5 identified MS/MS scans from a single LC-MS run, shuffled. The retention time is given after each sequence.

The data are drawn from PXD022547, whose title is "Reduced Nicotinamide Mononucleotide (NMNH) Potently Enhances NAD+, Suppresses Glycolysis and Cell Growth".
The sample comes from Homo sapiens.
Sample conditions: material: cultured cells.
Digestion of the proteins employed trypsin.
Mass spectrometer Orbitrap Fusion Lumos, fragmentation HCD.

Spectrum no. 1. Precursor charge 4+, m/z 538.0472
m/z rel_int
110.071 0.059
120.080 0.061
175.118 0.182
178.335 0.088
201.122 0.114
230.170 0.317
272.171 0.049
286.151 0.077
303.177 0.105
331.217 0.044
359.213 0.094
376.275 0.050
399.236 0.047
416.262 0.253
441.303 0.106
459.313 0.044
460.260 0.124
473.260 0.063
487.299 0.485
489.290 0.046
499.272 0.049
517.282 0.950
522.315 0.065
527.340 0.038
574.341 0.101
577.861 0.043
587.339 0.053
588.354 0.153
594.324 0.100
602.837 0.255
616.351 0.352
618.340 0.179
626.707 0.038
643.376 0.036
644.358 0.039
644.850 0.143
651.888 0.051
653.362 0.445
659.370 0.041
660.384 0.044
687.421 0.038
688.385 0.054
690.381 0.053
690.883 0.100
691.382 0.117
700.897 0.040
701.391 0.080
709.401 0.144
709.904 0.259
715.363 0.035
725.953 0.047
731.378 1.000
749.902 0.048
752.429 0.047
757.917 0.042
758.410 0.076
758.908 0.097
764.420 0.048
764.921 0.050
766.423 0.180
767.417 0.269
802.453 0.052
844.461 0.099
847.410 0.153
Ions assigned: y1 175.118; y2 303.177; y3 416.262; y4 487.299; y5 618.340; y7 847.410; y8++ 602.837; y9++ 653.362; y10++ 709.904; y11++ 767.417; b1 359.213; b2 460.260; b3 517.282; b4 616.351; b5 731.378; b6 844.461; b8++ 651.888; b9++ 709.401; b10++ 766.423; y2-NH3 286.151; y3-NH3 399.236; y8-NH3++ 594.324; y9-H2O++ 644.358; y9-NH3++ 644.850; y10-NH3++ 701.391; y11-H2O++ 758.410; y11-NH3++ 758.908; b3-H2O 499.272; b8-NH3++ 643.376; a1 331.217; a3 489.290; a4 588.354; TK(+229.16)-H2O internal 441.303; TK(+229.16) internal 459.313; TK(+229.16)D internal 574.341; K(+229.16)DN internal 587.339; DLTK(+229.16) internal 687.421; TK(+229.16)DN internal 688.385; intact tag 230.170
Suggested sequence: (+229.16)-ETGVDLTK(+229.16)DNMALQR
Probability correct: 0.99
tR = 50.2 min

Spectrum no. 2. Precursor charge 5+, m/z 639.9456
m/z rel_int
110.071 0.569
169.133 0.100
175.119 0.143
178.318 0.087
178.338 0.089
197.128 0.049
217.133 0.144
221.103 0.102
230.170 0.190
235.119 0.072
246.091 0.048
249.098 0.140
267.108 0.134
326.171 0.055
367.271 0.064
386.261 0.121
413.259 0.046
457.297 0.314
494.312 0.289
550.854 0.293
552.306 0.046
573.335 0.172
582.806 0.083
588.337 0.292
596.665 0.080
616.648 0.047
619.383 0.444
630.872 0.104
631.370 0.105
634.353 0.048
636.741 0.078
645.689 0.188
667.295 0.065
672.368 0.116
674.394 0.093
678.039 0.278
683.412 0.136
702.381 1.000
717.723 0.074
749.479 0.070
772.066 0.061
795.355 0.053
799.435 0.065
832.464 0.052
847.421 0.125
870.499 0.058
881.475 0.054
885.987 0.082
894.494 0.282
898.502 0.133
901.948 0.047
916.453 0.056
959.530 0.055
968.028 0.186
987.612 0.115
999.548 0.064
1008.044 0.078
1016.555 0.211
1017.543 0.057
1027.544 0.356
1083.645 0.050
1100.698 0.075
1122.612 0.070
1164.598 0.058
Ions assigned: y1 175.119; y5 573.335; y7 987.612; y7++ 494.312; y8 1100.698; y8++ 550.854; y9++ 619.383; y9+++ 413.259; y10++ 683.412; y15++ 894.494; y15+++ 596.665; y16++ 968.028; y16+++ 645.689; y17++ 1016.555; y17+++ 678.039; b2 386.261; b3 457.297; b4 588.337; b5 702.381; b6 799.435; b7 898.502; b8 1027.544; b9 1164.598; b9++ 582.806; b15++ 847.421; y15-NH3++ 885.987; y17-NH3++ 1008.044; b7-NH3 881.475; a8 999.548; PV-CO internal 169.133; PV internal 197.128; HP internal 235.119; MN internal 246.091; EH-H2O internal 249.098; EH internal 267.108; PVE internal 326.171; Imm-H 110.071; intact tag 230.170
Suggested sequence: (+229.16)-GVAMNPVEHPFGGGNHQHIGK(+229.16)PSTIR
Probability correct: 0.99
tR = 38.3 min

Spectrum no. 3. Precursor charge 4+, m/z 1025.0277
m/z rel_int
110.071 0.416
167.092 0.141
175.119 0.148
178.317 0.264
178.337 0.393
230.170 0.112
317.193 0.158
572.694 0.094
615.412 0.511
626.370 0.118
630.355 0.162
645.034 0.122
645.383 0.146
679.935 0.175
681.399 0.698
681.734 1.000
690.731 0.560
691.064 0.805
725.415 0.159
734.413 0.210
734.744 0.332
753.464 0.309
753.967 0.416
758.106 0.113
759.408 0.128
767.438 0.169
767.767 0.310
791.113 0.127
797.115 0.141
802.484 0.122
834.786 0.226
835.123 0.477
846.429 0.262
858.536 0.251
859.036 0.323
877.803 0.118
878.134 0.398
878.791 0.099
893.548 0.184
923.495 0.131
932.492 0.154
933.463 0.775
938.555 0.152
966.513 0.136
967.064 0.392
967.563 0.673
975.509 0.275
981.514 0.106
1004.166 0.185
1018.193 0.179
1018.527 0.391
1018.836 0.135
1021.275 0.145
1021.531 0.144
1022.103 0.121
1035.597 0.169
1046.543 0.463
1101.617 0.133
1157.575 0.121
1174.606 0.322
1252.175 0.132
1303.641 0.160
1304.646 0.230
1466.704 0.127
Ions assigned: y1 175.119; y3 317.193; y6 630.355; y7 759.408; y8 846.429; y9 933.463; y10 1046.543; y11 1174.606; y12 1303.641; y13 1466.704; b5++ 615.412; b6++ 679.935; b7++ 753.464; b9++ 858.536; b9+++ 572.694; b10++ 938.555; b11++ 967.064; b11+++ 645.034; b12++ 1035.597; b12+++ 690.731; b13+++ 734.413; b14+++ 767.438; b16+++ 834.786; b17+++ 877.803; y11-NH3 1157.575; Imm-H 110.071; intact tag 230.170; b12+++ 13C 691.064; b13+++ 13C 734.744; b7++ 13C 753.967; b14+++ 13C 767.767; b16+++ 13C 835.123; b9++ 13C 859.036; b11++ 13C 967.563; y12 13C 1304.646
Suggested sequence: (+229.16)-K(+229.16)AK(+229.16)VDEFPLC(+57.02)GHMVSDEYEQLSSEALEAAR
Probability correct: 0.99
tR = 75.0 min

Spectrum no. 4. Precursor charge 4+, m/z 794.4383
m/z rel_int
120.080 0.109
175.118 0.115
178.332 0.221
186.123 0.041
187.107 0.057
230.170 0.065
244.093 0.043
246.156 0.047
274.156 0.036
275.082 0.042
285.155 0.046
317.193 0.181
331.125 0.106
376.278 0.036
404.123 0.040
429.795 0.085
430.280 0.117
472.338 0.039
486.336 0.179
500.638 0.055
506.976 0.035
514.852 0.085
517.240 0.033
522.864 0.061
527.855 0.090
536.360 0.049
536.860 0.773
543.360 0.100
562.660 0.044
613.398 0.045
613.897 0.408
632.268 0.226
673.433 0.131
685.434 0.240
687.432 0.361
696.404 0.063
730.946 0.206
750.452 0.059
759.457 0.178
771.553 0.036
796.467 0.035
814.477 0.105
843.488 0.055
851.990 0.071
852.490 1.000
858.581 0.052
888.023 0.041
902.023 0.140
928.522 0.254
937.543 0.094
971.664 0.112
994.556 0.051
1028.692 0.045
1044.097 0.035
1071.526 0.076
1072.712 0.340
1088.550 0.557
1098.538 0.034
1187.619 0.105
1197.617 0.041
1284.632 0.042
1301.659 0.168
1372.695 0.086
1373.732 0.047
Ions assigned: y1 175.118; y2 246.156; y3 317.193; y4 430.280; y5 543.360; y7 685.434; y8 814.477; y9 928.522; y10 1088.550; y11 1187.619; y12 1301.659; y13 1372.695; b3 771.553; b4 858.581; b4++ 429.795; b5 971.664; b5++ 486.336; b6 1072.712; b6++ 536.860; b8++ 613.897; b9++ 687.432; b10++ 730.946; b11++ 759.457; b13++ 852.490; b14++ 902.023; b15++ 937.543; b16++ 994.556; b17++ 1044.097; y8-H2O 796.467; y10-NH3 1071.526; y12-NH3 1284.632; b6-H2O++ 527.855; b11-H2O++ 750.452; b13-H2O++ 843.488; NE internal 244.093; C(+57.02)N internal 275.082; VAN internal 285.155; SGAD internal 331.125; C(+57.02)NE internal 404.123; PGFSGA internal 517.240; Imm-F 120.080; intact tag 230.170
Suggested sequence: (+229.16)-K(+229.16)LASLTPGFSGADVANVC(+57.02)NEAALIAAR
Probability correct: 0.99
tR = 83.1 min

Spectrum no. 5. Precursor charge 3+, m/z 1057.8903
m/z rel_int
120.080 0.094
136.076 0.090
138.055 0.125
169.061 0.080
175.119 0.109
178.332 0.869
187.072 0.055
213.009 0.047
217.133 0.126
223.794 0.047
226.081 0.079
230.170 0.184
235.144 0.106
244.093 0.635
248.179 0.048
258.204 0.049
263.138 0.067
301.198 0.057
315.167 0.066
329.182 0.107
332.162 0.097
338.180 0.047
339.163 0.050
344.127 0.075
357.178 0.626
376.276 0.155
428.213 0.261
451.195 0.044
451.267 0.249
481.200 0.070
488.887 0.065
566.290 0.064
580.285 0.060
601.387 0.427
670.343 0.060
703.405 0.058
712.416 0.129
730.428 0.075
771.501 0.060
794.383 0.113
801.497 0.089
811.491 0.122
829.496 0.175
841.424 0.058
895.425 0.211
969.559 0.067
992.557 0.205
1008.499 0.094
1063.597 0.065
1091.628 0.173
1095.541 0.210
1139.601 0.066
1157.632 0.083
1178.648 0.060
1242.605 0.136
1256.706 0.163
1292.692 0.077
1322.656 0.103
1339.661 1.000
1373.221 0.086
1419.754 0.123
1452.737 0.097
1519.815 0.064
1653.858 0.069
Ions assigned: y1 175.119; y2 338.180; y3 451.267; y4 566.290; y6 794.383; y7 895.425; y8 1008.499; y9 1095.541; y10 1242.605; y11 1339.661; y11++ 670.343; y12 1452.737; b2 187.072; b3 244.093; b4 357.178; b5 428.213; b8 969.559; b10 1157.632; b11 1256.706; b12 1419.754; y5-NH3++ 332.162; y11-NH3 1322.656; b2-H2O 169.061; b3-H2O 226.081; b4-H2O 339.163; a4 329.182; VY-CO internal 235.144; VY internal 263.138; SNL internal 315.167; PSK(+229.16)ST internal 730.428; PSK(+229.16)STV internal 829.496; Imm-F 120.080; Imm-Y 136.076; intact tag 230.170
Suggested sequence: (+42.01)-SGGLAPSK(+229.16)STVYVSNLPFSLTNNDLYR
Probability correct: 0.99
tR = 94.5 min